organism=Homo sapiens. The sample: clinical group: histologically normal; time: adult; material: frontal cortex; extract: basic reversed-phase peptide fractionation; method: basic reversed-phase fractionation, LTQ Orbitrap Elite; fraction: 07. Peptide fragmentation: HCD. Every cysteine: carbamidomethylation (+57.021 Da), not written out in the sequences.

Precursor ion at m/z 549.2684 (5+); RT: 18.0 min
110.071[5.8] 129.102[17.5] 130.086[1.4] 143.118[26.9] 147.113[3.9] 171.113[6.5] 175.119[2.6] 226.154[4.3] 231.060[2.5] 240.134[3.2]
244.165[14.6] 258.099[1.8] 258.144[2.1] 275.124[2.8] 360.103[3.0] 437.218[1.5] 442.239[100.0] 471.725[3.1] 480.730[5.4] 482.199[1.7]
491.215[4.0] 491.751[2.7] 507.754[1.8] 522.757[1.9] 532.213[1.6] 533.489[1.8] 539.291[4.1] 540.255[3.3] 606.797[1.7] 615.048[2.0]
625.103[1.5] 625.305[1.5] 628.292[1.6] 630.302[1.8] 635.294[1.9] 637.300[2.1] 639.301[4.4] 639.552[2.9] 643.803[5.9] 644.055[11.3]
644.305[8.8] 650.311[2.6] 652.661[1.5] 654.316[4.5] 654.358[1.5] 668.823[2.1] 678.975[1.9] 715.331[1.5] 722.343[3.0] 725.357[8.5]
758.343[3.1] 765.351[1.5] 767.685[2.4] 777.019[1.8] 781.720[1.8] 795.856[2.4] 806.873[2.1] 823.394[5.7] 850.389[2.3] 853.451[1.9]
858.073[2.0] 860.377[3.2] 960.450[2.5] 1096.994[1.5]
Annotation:
y1 +K 147.113
y2 +P 244.165
y5 +GTH 539.291
y6 +N[Deamidated] 654.316
y7 +A 725.357
y8 +K 853.451
y9++ +E 491.751
y11++ +TE 606.797
y12++ +S 650.311
y14++ +SE 758.343
y15++ +P 806.873
y16++ +S 850.389
y18+++ +KK 652.661
y23+++ 858.073
b2 +AV 171.113
b13++ 722.343
y1-H2O 129.102
y1-NH3 130.086
y2-H2O 226.154
a2 143.118
a3 258.144
int. DDE 360.103
imm H 110.071
Plausible peptides:
#1 AVDDEEKKKSPSESTEEKAN[Deamidated]GTHPK | secure
PTMs: deamidation on N20
Formula: C113H184N32O47
Monoisotopic mass: 2741.2992 Da
Mass error: +2.4 ppm
Cleavages seen: 14 of 24
Precursor neutral mass: 2741.306 Da
Residues the ladder does not order: A1-V2, D3-K7, S12-E13, T15-E16, G21-H23